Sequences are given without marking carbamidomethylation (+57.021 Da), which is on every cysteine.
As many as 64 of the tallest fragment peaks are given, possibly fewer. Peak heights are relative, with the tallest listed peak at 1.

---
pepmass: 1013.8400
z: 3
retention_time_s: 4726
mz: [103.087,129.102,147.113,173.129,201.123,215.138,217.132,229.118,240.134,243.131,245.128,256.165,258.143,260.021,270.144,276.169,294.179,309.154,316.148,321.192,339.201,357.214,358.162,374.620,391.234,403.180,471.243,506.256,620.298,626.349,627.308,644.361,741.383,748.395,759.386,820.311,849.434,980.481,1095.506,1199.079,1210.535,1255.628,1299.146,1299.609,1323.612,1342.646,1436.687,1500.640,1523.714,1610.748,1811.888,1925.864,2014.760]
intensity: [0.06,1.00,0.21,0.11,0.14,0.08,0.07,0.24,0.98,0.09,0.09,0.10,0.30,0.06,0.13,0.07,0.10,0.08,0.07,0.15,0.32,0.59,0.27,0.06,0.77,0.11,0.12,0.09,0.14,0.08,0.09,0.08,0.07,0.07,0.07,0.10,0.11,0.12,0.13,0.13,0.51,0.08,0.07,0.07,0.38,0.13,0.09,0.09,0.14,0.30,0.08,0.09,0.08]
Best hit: EKVSSIDLEIDSLSSLLDDMTKNDPFK (confidence 99%)
Chemical formula: C131H215N31O49S; Monoisotopic mass: 3038.5006 Da; Precursor error: -0.8 ppm; Explained intensity: 81%; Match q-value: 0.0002; Protein: Zyxin (ZYX, Q15942); Position in protein: 139-165; Observed mass: 3038.498 Da; Residues the ladder does not order: E1-K2, S4-I6, L8-L13
Annotated peaks: 129.102 [y1-H2O], 147.113 [y1], 173.129 [int SI-CO], 201.123 [int SI], 215.138 [int LE-CO], 217.132 [int PF-CO], 229.118 [int ID], 240.134 [b2-H2O], 243.131 [int LE], 245.128 [int PF], 258.143 [b2], 276.169 [y2-H2O], 294.179 [y2], 316.148 [int SID], 339.201 [b3-H2O], 357.214 [b3], 391.234 [y3], 403.180 [int SSID], 471.243 [int IDLE], 506.256 [y4], 620.298 [y5], 626.349 [b6-H2O], 644.361 [b6], 741.383 [b7-H2O], 748.395 [y6], 759.386 [b7], 849.434 [y7], 980.481 [y8], 1095.506 [y9], 1210.535 [y10], 1299.609 [b12-NH3], 1323.612 [y11], 1436.687 [y12], 1523.714 [y13], 1610.748 [y14]

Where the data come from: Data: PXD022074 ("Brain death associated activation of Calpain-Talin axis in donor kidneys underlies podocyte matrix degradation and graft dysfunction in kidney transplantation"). Biological source: Homo sapiens. The sample: run type: fraction series; material: kidney cortex biopsy, pooled; fraction: gel slice 09. Cleaved with trypsin. MS used: Q Exactive HF.